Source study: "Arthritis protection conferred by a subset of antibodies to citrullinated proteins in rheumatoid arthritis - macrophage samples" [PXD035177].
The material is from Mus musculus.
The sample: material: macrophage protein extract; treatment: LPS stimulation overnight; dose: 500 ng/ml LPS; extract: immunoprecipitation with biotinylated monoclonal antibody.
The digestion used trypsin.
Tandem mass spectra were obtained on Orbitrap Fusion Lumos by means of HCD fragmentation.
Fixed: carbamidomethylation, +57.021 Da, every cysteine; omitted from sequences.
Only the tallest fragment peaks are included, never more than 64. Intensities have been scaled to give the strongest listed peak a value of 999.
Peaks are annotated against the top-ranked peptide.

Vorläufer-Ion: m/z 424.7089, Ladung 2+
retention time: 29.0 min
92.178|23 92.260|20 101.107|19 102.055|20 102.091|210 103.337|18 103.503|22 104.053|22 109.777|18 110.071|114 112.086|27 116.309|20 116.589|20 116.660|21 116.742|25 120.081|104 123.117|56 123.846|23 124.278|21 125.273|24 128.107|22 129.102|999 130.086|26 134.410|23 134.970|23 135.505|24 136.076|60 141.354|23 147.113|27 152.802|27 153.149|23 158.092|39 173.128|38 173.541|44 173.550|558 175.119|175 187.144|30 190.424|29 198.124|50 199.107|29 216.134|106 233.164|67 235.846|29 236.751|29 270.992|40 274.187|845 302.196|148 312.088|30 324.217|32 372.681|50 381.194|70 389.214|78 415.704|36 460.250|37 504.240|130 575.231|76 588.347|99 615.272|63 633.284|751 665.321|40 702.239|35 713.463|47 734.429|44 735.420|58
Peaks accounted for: {"175.119": "y1+ +R", "274.187": "y2+ +V", "389.214": "y3+ +D", "504.240": "y4+ +D", "633.284": "y5+ +E", "381.194": "y6++ +K", "216.134": "b2+ +SK", "575.231": "b5+ +EDD", "158.092": "y1-NH3+", "615.272": "y5-H2O+", "372.681": "y6-NH3++", "198.124": "b2-H2O+", "199.107": "b2-NH3+", "415.704": "p-H2O++", "101.107": "K immonium", "102.055": "E immonium", "112.086": "R-NH3 immonium"}
Assignment: SKEDDVR 0.99
Calculated monoisotopic mass: 847.4036 Da
Precursor mass error: -0.4 ppm
Matched intensity: 42%
Backbone bonds with an ion: 6 of 6
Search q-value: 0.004
Termini: one end was not made by the enzyme